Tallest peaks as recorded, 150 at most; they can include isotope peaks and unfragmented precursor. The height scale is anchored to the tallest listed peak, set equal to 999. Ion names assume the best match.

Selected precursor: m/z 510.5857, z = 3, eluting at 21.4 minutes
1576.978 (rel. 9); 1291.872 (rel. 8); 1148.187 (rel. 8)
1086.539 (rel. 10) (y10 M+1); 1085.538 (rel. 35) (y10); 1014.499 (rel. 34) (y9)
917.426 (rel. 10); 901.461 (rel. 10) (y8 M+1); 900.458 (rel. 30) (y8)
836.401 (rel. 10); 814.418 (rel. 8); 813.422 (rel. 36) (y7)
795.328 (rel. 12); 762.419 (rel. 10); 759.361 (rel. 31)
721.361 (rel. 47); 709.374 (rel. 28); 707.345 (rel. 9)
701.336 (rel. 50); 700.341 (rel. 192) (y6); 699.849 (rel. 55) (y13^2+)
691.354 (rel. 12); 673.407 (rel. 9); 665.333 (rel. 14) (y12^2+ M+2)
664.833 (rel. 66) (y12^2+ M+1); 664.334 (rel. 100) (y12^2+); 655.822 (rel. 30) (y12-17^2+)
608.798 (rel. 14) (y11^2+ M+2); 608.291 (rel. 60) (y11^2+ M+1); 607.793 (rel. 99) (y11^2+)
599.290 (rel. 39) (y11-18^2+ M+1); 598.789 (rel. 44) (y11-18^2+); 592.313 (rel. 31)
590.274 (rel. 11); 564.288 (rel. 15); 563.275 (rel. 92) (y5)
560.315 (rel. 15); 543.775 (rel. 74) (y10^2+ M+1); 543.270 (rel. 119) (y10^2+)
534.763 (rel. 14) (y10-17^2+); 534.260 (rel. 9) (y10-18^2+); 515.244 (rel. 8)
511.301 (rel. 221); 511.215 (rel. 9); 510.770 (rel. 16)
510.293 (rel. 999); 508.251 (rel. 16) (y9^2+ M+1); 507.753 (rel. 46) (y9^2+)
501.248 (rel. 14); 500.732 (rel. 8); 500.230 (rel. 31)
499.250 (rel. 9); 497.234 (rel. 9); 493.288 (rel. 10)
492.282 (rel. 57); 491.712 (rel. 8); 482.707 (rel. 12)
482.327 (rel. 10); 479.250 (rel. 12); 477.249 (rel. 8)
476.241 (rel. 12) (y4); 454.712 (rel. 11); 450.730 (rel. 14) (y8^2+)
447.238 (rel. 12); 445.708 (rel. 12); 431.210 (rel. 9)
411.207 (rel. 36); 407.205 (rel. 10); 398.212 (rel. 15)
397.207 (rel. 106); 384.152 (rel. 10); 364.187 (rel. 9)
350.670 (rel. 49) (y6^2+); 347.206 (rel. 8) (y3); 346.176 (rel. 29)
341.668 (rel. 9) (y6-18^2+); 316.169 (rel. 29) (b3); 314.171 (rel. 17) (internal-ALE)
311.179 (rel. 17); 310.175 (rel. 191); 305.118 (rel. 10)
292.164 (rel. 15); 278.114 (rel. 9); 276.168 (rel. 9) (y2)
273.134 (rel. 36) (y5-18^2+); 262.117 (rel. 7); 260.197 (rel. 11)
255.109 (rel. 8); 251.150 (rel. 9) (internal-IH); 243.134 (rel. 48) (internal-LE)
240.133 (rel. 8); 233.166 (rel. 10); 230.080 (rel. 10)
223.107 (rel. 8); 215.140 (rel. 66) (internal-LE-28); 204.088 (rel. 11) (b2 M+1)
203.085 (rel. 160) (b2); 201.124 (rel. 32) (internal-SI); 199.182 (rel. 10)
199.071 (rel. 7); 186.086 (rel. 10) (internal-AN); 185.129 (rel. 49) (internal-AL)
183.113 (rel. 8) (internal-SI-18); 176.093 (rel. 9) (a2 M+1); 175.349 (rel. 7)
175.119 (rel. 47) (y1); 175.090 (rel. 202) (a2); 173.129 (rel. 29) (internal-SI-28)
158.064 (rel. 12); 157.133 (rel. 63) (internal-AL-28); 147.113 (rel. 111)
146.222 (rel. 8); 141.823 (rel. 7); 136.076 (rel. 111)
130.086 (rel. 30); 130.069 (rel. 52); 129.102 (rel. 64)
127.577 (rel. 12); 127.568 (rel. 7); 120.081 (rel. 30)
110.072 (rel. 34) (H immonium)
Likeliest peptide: MALEANSIHSEATR 99%
PTMs: none
Elemental formula: C62H104N20O23S
Monoisotopic mass: 1528.7304 Da
Error: +3.2 ppm
Backbone bonds with an ion: 13 of 13
Protein's organism: Psylliodes chrysocephalus
Precursor neutral mass: 1528.735 Da
Order taken from the database: none

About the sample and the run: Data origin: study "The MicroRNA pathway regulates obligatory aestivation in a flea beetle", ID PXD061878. The sample originates from Psylliodes chrysocephalus. Digestion: trypsin. Mass spectrometer: Q Exactive. Fragmentation method: HCD.